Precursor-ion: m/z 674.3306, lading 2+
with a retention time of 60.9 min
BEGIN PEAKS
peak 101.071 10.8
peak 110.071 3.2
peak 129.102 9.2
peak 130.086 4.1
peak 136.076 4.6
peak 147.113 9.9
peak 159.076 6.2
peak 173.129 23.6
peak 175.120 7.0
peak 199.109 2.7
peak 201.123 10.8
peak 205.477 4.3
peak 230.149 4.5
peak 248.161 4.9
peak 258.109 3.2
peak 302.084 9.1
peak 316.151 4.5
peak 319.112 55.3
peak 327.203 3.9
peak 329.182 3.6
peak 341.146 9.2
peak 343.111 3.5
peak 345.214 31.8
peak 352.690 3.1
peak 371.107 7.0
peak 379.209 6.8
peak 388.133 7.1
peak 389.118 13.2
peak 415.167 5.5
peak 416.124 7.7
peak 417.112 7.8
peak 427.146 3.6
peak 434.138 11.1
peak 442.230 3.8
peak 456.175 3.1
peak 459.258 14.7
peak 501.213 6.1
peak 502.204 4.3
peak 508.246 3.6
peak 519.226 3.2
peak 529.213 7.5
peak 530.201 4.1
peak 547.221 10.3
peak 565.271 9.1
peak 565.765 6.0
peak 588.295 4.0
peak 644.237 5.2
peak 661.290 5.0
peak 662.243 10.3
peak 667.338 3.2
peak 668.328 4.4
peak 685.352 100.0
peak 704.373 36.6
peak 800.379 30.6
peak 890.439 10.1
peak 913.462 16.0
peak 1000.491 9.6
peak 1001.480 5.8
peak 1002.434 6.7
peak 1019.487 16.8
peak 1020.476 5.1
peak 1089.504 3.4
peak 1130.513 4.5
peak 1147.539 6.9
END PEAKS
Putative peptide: SLQEE[Carbamidomethyl]PVEGFR
Reliability: fairly confident, 90%
PTMs: carbamidomethylation on E5
Chemical formula: C58H90N16O21
Monoisotopic mass: 1346.6466 Da
Intensity explained: 24%
Backbone bonds with an ion: 7 of 10
Protein match: Ubiquitin-conjugating enzyme E2 R2 (UBE2R2, Q712K3)
Precursor neutral mass: 1346.647 Da
Residues whose order the peaks leave open: S1-L2, P6-V7, G9-F10
Fragment annotation:
101.07,Q immonium
173.13,a2
175.12,y1
201.12,b2
329.18,b3
352.69,y6^2
379.21,y3
508.25,y4
565.27,y9-H2O^2
565.77,y9-NH3^2
704.37,y6
890.44,y7
1019.49,y8
1130.51,y9-NH3
1147.54,y9

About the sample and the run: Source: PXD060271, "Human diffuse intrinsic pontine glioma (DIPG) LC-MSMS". organism=Homo sapiens. Conditions of this sample: material: cells; extract: anti-Flag immunoprecipitation. Digestion enzyme: trypsin. Fragment spectra were generated by HCD and measured on Q Exactive HF.